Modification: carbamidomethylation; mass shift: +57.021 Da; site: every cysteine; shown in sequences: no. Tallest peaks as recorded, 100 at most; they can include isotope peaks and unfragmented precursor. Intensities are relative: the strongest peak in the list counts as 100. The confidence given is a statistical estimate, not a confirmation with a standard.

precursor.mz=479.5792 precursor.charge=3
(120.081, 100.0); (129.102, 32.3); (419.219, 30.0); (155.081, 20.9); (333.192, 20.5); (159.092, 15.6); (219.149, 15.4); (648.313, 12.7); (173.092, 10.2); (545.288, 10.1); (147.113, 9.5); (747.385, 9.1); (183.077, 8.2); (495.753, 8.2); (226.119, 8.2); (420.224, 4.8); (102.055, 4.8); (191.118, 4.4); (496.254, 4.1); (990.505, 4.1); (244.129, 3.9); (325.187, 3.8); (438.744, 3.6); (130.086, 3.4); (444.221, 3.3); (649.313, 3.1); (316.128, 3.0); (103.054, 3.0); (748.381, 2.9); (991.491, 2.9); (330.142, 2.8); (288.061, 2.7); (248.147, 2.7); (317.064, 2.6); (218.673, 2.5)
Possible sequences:
#1 EAFVDKVWEWK: 99%
PTMs: none
Formula: C70H97N15O18
Precursor error: +1.5 ppm
Protein: Valine--tRNA ligase (valS, Q9A8N3)
Species: Caulobacter vibrioides
Neutral mass: 1435.716 Da
Order taken from the database: E1-F3, D5-K6, W8-E9
Marked peaks: 147.113 y1 | 333.192 y2 | 648.313 y4 | 747.385 y5 | 990.505 y7 | 495.753 y7 2+ | 545.288 y8 2+ | 129.102 y1-H2O | 130.086 y1-NH3 | 444.221 y3-H2O | 183.077 b2-H2O | 330.142 b3-H2O | 102.055 a1 | 173.092 a2 | 244.129 DK internal | 316.128 WE internal | 120.081 imm F | 159.092 imm W | 496.254 y7 2+ M+1 | 649.313 y4 M+1

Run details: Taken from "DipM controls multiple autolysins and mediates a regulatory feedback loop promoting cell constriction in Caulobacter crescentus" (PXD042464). The specimen is from Caulobacter vibrioides. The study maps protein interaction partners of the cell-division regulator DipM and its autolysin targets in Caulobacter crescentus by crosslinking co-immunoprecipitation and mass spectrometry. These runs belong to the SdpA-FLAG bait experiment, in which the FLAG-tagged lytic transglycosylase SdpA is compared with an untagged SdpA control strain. The sample: strain: NA1000 derivative; material: cells; extract: anti-FLAG co-immunoprecipitation after formaldehyde crosslinking. The protease used was trypsin. The fragmentation method was HCD, and the measurements were made on Q Exactive Plus.